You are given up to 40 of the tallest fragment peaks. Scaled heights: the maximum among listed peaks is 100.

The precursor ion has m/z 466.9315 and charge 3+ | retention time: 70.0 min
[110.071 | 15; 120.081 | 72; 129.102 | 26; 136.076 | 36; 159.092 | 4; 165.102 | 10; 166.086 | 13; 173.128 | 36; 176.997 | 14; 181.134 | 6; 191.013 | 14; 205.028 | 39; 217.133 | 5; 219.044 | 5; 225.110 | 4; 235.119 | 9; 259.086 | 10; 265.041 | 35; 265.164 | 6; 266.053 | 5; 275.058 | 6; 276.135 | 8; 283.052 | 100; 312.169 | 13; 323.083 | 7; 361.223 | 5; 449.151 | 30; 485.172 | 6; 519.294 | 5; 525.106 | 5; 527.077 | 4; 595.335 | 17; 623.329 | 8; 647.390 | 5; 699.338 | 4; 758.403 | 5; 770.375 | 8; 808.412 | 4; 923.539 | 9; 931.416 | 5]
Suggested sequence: TVFQYLKMLQK
Match confidence: probable, 90%
Could also be: none close
Calculated mass: 1397.7741 Da | Intensity explained: 31% | Backbone bonds with an ion: 3 of 10 | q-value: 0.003 | Protein: Nardilysin (NRDC, O43847) | Protein positions: 524-534 | Neutral mass: 1397.773 Da
Fragment ions:
519.29	y4+
647.39	y5+
923.54	y7+
129.10	y1-H2O+
173.13	a2+
120.08	imm F
136.08	imm Y

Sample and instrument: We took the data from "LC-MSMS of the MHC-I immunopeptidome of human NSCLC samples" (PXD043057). The sample was sourced from Homo sapiens. The sample: material: lung tumor tissue; clinical group: non-small cell lung carcinoma; extract: MHC class I immunoprecipitation (W6/32), eluted peptides. The peptides were analyzed without enzymatic digestion. Acquisition instrument: orbitrap.